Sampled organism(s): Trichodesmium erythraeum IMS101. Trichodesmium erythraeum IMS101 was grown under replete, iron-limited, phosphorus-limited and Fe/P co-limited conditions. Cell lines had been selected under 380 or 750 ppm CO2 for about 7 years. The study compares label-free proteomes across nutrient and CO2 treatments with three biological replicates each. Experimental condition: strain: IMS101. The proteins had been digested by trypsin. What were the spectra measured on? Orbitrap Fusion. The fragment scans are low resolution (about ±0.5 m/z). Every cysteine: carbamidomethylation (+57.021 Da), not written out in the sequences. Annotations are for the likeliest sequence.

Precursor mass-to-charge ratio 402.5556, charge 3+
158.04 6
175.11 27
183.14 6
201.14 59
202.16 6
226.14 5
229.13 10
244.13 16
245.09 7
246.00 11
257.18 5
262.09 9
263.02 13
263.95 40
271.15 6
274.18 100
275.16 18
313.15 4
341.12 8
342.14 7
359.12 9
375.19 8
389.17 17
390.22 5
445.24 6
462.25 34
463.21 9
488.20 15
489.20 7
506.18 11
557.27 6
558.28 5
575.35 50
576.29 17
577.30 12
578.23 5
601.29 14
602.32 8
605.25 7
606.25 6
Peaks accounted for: [(175.11, "y1 +R"), (274.18, "y2 +V"), (389.17, "y3 +D"), (488.20, "y4 +V"), (601.29, "y5 +L"), (244.13, "b2 +KD"), (359.12, "b3 +D"), (506.18, "b4 +F"), (605.25, "b5 +V"), (158.04, "y1-NH3"), (257.18, "y2-NH3"), (226.14, "b2-H2O"), (341.12, "b3-H2O"), (390.22, "y3 isotope")]
Proposed sequence: KDDFVLVDVR
Confidence in the match: 99%
PTMs: none; Elemental formula: C54H88N14O17; Error: -0.2 ppm; Explained intensity: 40%; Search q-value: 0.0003; From protein: UBA/THIF-type NAD/FAD binding fold (Tery_1108, Q116V2); Neutral mass: 1204.645 Da; Order not fixed by the main ion series: K1-D2